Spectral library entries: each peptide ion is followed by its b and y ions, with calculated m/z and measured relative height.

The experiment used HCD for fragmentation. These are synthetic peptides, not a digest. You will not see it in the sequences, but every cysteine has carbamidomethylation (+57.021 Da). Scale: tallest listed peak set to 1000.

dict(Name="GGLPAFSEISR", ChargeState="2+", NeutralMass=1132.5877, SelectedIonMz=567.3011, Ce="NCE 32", Mz=np.array([175.119, 228.134, 262.151, 325.187, 375.235, 396.224, 453.738, 504.278, 510.280, 591.310, 738.378, 809.415, 906.468]), y=np.array([20, 50, 30, 10, 40, 20, 1000, 50, 20, 210, 420, 260, 410]), label=["y(1)", "b(3)", "y(2)", "b(4)", "y(3)", "b(5)", "y(8)(2+)", "y(4)", "y(9)(2+)", "y(5)", "y(6)", "y(7)", "y(8)"])

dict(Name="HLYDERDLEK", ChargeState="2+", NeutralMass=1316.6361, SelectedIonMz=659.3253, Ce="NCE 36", Mz=np.array([147.113, 251.150, 389.239, 465.209, 529.241, 586.273, 660.367, 789.410, 904.437, 929.411, 1067.500, 1171.538, 1180.584]), y=np.array([210, 1000, 40, 120, 90, 40, 110, 790, 150, 110, 990, 50, 480]), label=["y(1)", "b(2)", "y(3)", "b(7)(2+)", "b(4)", "b(9)(2+)", "y(5)", "y(6)", "y(7)", "b(7)", "y(8)", "b(9)", "y(9)"])

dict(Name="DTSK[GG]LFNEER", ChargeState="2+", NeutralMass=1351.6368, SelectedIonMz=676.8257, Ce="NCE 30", Mz=np.array([175.119, 217.082, 304.162, 330.172, 433.204, 525.272, 546.252, 547.247, 568.788, 619.312, 659.336, 694.315, 806.404, 807.400, 1049.537, 1136.569]), y=np.array([130, 90, 210, 80, 100, 150, 60, 360, 210, 50, 120, 880, 30, 1000, 180, 180]), label=["y(1)", "b(2)", "y(2)", "b(5)(2+)", "y(3)", "y(7)(2+)", "b(4)", "y(4)", "y(8)(2+)", "y(9)(2+)", "b(5)", "y(5)", "b(6)", "y(6)", "y(7)", "y(8)"])

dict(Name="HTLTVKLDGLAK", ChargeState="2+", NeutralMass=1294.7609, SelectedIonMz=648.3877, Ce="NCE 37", Mz=np.array([147.113, 218.150, 239.114, 331.234, 352.198, 388.255, 397.250, 453.246, 472.792, 503.282, 552.314, 575.335, 579.858, 616.366, 680.409, 744.461, 793.493, 843.530, 908.520, 944.578, 1057.662, 1158.709]), y=np.array([450, 480, 1000, 50, 70, 440, 100, 110, 40, 210, 160, 30, 30, 300, 50, 210, 20, 100, 50, 220, 220, 160]), label=["y(1)", "y(2)", "b(2)", "y(3)", "b(3)", "y(4)", "b(7)(2+)", "b(4)", "y(9)(2+)", "y(5)", "b(5)", "b(11)(2+)", "y(11)(2+)", "y(6)", "b(6)", "y(7)", "b(7)", "y(8)", "b(8)", "y(9)", "y(10)", "y(11)"])

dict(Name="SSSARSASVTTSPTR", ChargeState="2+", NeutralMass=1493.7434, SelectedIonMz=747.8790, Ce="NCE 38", Mz=np.array([175.071, 175.119, 262.103, 373.219, 460.251, 489.242, 561.299, 617.331, 647.311, 660.847, 662.347, 704.363, 734.343, 761.415, 833.411, 848.447, 919.484, 934.459, 1006.516, 1035.506, 1122.539, 1320.639]), y=np.array([130, 710, 100, 240, 240, 280, 150, 80, 60, 70, 450, 60, 120, 210, 210, 530, 450, 140, 1000, 160, 510, 90]), label=["b(2)", "y(1)", "b(3)", "y(3)", "y(4)", "b(5)", "y(5)", "y(12)(2+)", "b(7)", "y(13)(2+)", "y(6)", "y(14)(2+)", "b(8)", "y(7)", "b(9)", "y(8)", "y(9)", "b(10)", "y(10)", "b(11)", "b(12)", "b(14)"])

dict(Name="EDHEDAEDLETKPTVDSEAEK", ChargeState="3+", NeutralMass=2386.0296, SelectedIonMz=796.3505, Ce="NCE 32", Mz=np.array([147.113, 245.077, 276.155, 347.193, 382.136, 476.235, 488.235, 511.178, 552.283, 563.267, 602.806, 626.205, 678.294, 697.242, 723.870, 777.362, 826.285, 878.410, 941.312, 975.463, 1003.458, 1054.396, 1103.558, 1183.439]), y=np.array([130, 50, 70, 130, 150, 30, 100, 90, 40, 150, 40, 70, 70, 120, 60, 70, 110, 80, 290, 1000, 70, 120, 70, 120]), label=["y(1)", "b(2)", "y(2)", "y(3)", "b(3)", "y(4)", "y(9)(2+)", "b(4)", "y(10)(2+)", "y(5)", "y(11)(2+)", "b(5)", "y(6)", "b(6)", "y(13)(2+)", "y(7)", "b(7)", "y(8)", "b(8)", "y(9)", "y(18)(2+)", "b(9)", "y(10)", "b(10)"])

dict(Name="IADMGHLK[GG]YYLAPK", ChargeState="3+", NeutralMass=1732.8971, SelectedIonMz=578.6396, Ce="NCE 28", Mz=np.array([147.113, 185.128, 244.166, 300.155, 315.203, 428.287, 591.350, 623.851, 625.276, 652.362, 653.816, 717.882, 754.413, 775.395, 810.914, 996.551, 1109.635, 1306.625]), y=np.array([20, 170, 280, 50, 70, 20, 20, 40, 30, 130, 10, 190, 60, 850, 1000, 50, 40, 80]), label=["y(1)", "b(2)", "y(2)", "b(3)", "y(3)", "y(4)", "y(5)", "y(9)(2+)", "b(6)", "y(10)(2+)", "b(10)(2+)", "y(11)(2+)", "y(6)", "y(12)(2+)", "y(13)(2+)", "y(7)", "y(8)", "b(10)"])

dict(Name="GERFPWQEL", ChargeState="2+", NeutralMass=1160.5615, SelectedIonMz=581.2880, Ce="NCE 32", Mz=np.array([132.102, 187.071, 261.145, 294.150, 343.172, 387.190, 389.203, 451.219, 490.241, 515.741, 575.282, 587.294, 672.335, 773.373, 819.404, 901.432, 975.505, 1030.474]), y=np.array([402, 41, 82, 320, 402, 351, 52, 268, 454, 165, 10, 196, 52, 969, 21, 1000, 52, 237]), label=["y(1)", "b(2)", "y(2)", "b(5)(2+)", "b(3)", "b(6)(2+)", "y(3)", "b(7)(2+)", "b(4)", "b(8)(2+)", "y(4)", "b(5)", "y(5)", "b(6)", "y(6)", "b(7)", "y(7)", "b(8)"])

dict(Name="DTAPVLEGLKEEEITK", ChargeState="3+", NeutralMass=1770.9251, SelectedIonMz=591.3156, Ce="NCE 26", Mz=np.array([147.113, 217.082, 248.160, 288.119, 588.311, 644.853, 694.388, 742.914, 748.372, 778.432, 876.467, 1046.573, 1175.615, 1288.699]), y=np.array([10, 100, 20, 20, 10, 90, 70, 1000, 20, 410, 20, 20, 20, 10]), label=["y(1)", "b(2)", "y(2)", "b(3)", "y(10)(2+)", "y(11)(2+)", "y(12)(2+)", "y(13)(2+)", "y(6)", "y(14)(2+)", "y(7)", "y(9)", "y(10)", "y(11)"])

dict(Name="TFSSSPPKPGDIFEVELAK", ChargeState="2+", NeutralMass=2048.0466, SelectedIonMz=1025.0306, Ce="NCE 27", Mz=np.array([147.113, 218.150, 249.123, 331.234, 336.155, 460.277, 510.219, 559.345, 607.272, 673.372, 688.388, 721.898, 745.862, 770.424, 795.396, 813.940, 832.420, 835.456, 857.457, 859.917, 900.973, 916.459, 948.540, 951.978, 974.507, 1101.521, 1120.589, 1214.605, 1217.641, 1345.736, 1361.674, 1442.789, 1490.716, 1539.842, 1589.785, 1718.827, 1831.911, 1902.948]), y=np.array([110, 180, 100, 180, 60, 150, 50, 110, 20, 40, 30, 30, 130, 1000, 90, 90, 50, 40, 50, 130, 130, 40, 100, 20, 20, 80, 20, 40, 320, 20, 30, 120, 60, 220, 50, 80, 40, 20]), label=["y(1)", "y(2)", "b(2)", "y(3)", "b(3)", "y(4)", "b(5)", "y(5)", "b(6)", "y(12)(2+)", "y(6)", "y(13)(2+)", "b(14)(2+)", "y(14)(2+)", "b(15)(2+)", "y(15)(2+)", "b(8)", "y(7)", "y(16)(2+)", "b(16)(2+)", "y(17)(2+)", "b(17)(2+)", "y(8)", "b(18)(2+)", "y(18)(2+)", "b(11)", "y(10)", "b(12)", "y(11)", "y(12)", "b(13)", "y(13)", "b(14)", "y(14)", "b(15)", "b(16)", "b(17)", "b(18)"])

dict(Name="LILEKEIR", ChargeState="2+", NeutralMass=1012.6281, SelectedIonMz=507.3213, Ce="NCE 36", Mz=np.array([175.119, 227.175, 288.203, 394.237, 417.246, 545.341, 674.383, 787.467]), y=np.array([630, 500, 530, 190, 320, 310, 410, 1000]), label=["y(1)", "b(2)", "y(2)", "y(6)(2+)", "y(3)", "y(4)", "y(5)", "y(6)"])

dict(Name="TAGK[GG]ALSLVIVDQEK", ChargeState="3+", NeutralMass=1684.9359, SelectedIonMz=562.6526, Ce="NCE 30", Mz=np.array([147.113, 173.092, 230.114, 276.155, 309.658, 366.200, 372.206, 404.214, 415.735, 428.748, 478.282, 519.241, 543.289, 618.309, 656.373, 731.393, 743.405, 757.433, 830.462, 856.489, 943.546, 955.557, 1030.578, 1068.641, 1143.662, 1214.699]), y=np.array([50, 130, 10, 50, 10, 50, 30, 90, 20, 60, 30, 410, 50, 840, 120, 1000, 170, 40, 340, 360, 50, 190, 60, 20, 20, 20]), label=["y(1)", "b(2)", "b(3)", "y(2)", "y(5)(2+)", "y(6)(2+)", "b(7)(2+)", "y(3)", "y(7)(2+)", "b(8)(2+)", "b(9)(2+)", "y(4)", "b(5)", "y(5)", "b(6)", "y(6)", "b(7)", "y(13)(2+)", "y(7)", "b(8)", "y(8)", "b(9)", "y(9)", "b(10)", "y(10)", "y(11)"])

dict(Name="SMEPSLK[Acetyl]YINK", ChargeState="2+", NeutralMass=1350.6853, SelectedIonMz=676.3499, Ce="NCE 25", Mz=np.array([147.113, 219.080, 261.156, 348.122, 374.240, 454.266, 502.792, 537.303, 567.314, 645.291, 707.409, 815.397, 820.493, 907.525, 978.460, 1004.578, 1091.544, 1133.620]), y=np.array([30, 380, 90, 280, 50, 30, 980, 140, 110, 20, 130, 30, 40, 70, 20, 1000, 20, 180]), label=["y(1)", "b(2)", "y(2)", "b(3)", "y(3)", "y(7)(2+)", "y(8)(2+)", "y(4)", "y(9)(2+)", "b(6)", "y(5)", "b(7)", "y(6)", "y(7)", "b(8)", "y(8)", "b(9)", "y(9)"])